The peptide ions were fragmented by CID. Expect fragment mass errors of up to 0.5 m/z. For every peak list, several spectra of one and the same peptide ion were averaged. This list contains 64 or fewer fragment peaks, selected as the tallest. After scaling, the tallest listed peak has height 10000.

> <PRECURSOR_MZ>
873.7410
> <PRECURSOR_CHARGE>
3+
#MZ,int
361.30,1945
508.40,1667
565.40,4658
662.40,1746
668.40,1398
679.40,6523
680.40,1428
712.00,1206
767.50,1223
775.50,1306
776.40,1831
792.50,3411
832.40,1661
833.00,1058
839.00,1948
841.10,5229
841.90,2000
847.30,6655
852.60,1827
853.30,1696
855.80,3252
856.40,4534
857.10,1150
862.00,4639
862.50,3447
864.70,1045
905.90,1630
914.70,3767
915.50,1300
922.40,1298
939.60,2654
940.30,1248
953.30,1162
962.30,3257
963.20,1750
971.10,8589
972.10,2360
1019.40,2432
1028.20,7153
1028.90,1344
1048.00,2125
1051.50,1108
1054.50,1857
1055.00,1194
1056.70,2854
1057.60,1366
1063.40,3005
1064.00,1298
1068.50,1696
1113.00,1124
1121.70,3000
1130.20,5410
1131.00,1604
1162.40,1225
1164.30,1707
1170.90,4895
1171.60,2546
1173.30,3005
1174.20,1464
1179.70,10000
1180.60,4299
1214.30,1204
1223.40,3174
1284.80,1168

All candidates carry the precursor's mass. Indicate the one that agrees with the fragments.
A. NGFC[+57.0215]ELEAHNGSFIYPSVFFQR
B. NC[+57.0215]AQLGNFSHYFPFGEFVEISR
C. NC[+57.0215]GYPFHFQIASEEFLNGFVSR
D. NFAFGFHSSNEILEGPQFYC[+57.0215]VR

The answer is C. The number of matched b and y ions is 2 for A, 6 for B, 21 for C and 4 for D.

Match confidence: 0.99
Ions assigned:
  361.30 y(3)
  508.40 y(4)
  565.40 y(5)
  662.40 y(6)-NH3
  668.40 b(11)++
  679.40 y(6)
  680.40 y(6) isotope
  712.00 b(12)++
  767.50 b(13)-H2O++
  775.50 y(7)-NH3
  776.40 b(13)++
  792.50 y(7)
  841.10 b(14)++
  914.70 b(15)++
  939.60 y(8)
  971.10 b(16)++
  1028.20 b(17)++
  1051.50 y(9)-NH3
  1056.70 b(18)++
  1063.40 y(18)++
  1068.50 y(9)
  1130.20 b(19)++
  1173.30 y(20)++
  1179.70 b(20)++
  1214.30 b(21)-H2O++
  1223.40 b(21)++
  1284.80 y(11)